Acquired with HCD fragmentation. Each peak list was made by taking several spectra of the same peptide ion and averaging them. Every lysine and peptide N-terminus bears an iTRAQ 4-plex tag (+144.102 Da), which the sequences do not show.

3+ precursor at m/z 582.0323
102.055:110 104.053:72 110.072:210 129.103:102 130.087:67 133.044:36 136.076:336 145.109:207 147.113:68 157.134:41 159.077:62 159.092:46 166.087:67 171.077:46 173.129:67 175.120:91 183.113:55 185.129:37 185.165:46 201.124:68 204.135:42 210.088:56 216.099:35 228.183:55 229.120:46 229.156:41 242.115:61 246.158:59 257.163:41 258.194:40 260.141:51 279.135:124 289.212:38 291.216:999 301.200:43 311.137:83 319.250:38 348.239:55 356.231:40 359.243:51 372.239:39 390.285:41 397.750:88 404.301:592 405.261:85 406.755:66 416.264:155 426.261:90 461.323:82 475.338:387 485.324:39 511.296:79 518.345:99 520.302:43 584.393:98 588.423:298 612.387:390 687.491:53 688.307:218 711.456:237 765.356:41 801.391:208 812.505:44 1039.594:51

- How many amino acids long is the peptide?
  It has 15 residues.

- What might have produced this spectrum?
  TLGPVVTGTSVIAIK
Posterior probability: 99%

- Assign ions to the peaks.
  tag ion 145.109; int IA-CO 157.134; int TG 159.077; int VT-CO 173.129; int VT-H2O 183.113; int IA 185.129; int VT 201.124; b1 246.158; y1 291.216; b2 359.243; y2 404.301; b3 416.264; y3 475.338; a5 584.393; y4 588.423; b5 612.387; y5 687.491; b6 711.456; b7 812.505; b10-H2O 1039.594